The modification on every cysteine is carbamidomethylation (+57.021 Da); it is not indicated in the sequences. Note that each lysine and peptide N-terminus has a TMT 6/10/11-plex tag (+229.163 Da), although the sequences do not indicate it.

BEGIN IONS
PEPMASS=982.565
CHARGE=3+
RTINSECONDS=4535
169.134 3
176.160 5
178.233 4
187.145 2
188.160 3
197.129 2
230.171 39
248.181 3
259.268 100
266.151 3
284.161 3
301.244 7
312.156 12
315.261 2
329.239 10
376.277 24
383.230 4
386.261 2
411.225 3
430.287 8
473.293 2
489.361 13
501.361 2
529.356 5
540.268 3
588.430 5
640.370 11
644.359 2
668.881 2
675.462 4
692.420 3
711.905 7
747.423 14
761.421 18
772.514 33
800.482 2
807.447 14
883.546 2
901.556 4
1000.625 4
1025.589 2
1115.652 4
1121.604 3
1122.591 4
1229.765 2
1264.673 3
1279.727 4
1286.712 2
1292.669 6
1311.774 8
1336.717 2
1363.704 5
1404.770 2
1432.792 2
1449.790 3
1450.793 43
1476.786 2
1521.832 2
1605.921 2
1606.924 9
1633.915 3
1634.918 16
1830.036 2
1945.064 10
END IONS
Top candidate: VTVYDKDGNALPVDVEPSVIK [confident]
Mods: only the fixed ones; Molecular formula: C125[13C]12H224N27[15N]3O40; Calculated monoisotopic mass: 2944.6730 Da; Bonds covered: 18 of 20; Residues the ladder does not order: K6-D7, P12-V13
Fragment assignments: PV-28 internal (169.134); PV internal (197.129); whole tag (230.171); PSV-18 internal (266.151); PSV internal (284.161); a1 (301.244); PVD internal (312.156); b1 (329.239); y1 (376.277); PVDV internal (411.225); b2 (430.287); DK internal (473.293); y2 (489.361); a3 (501.361); b3 (529.356); PVDVE internal (540.268); y3 (588.430); b7^2+ (640.370); KDGN internal (644.359); b8^2+ (668.881); y4 (675.462); b4 (692.420); b10^2+ (761.421); y5 (772.514); b5 (807.447); y6-18 (883.546); y6 (901.556); y7 (1000.625); y8 (1115.652); b7 (1279.727); y10 (1311.774); b9-18 (1432.792); b9 (1450.793); b10 (1521.832); a11 (1606.924); b11 (1634.918)

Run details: The sample under study is from Bacillus subtilis PY79. Protease for the digest: trypsin. The data come from Orbitrap Fusion.